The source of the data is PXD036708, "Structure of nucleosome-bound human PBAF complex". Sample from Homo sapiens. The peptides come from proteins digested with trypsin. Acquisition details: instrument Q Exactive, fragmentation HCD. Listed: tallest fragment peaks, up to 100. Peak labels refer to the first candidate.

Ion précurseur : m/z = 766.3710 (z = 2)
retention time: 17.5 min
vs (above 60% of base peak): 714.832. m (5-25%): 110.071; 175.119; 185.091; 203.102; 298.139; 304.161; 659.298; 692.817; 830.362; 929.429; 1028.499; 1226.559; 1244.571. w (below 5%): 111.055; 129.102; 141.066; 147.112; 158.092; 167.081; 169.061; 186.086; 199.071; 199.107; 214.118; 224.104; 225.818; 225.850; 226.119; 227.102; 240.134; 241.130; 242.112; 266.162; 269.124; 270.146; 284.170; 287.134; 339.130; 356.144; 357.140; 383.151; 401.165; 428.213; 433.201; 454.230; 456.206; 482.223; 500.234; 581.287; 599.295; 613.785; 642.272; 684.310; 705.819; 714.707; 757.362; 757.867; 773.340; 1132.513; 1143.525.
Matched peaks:
  147.11 y1 +K
  284.17 y2 +H
  1132.51 y9
  186.09 b2 +AN
  287.13 b3 +T
  129.10 y1-H2O
  266.16 y2-H2O
  169.06 b2-NH3
  269.12 b3-H2O
  454.23 b5-NH3
  684.31 b12-H2O^2+
  158.09 a2
  757.36 precursor-H2O^2+
  757.87 precursor-NH3^2+
  110.07 imm. H
Peptide candidates:
1. ANTLAEKDEFEHK [0.70]